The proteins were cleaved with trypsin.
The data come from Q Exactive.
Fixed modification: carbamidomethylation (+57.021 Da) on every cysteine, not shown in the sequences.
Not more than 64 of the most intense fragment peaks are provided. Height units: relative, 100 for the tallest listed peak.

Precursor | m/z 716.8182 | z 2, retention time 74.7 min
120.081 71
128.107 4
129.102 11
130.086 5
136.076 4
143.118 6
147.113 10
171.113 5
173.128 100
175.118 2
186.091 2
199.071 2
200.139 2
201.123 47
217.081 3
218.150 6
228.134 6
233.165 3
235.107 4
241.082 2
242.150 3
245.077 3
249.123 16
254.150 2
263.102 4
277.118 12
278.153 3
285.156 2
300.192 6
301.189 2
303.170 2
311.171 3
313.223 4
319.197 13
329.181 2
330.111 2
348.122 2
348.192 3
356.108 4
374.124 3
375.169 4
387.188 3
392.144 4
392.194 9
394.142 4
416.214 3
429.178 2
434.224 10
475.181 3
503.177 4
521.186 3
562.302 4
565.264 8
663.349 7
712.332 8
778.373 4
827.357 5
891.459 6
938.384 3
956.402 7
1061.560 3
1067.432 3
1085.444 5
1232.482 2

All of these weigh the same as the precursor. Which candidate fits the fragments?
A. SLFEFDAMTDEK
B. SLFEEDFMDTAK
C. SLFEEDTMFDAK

Candidate B.

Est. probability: 0.99
Matched peaks:
173.13  a2
120.08  imm F
201.12  b2
249.12  internal FE-CO
319.20  y3
277.12  internal FE
129.10  y1-H2O
147.11  y1
434.22  y4
712.33  y6
565.26  y5
956.40  y8
218.15  y2
827.36  y7
130.09  y1-NH3
1085.44  y9
235.11  internal DF-CO
392.14  internal EDF
263.10  internal DF
394.14  internal DFM
217.08  internal DT
245.08  internal ED
521.19  internal FEED
416.21  y4-H2O
1067.43  y9-H2O
938.38  y8-H2O
348.19  b3
348.12  internal MDT
199.07  internal DT-H2O
330.11  internal MDT-H2O
200.14  y2-H2O
301.19  y3-H2O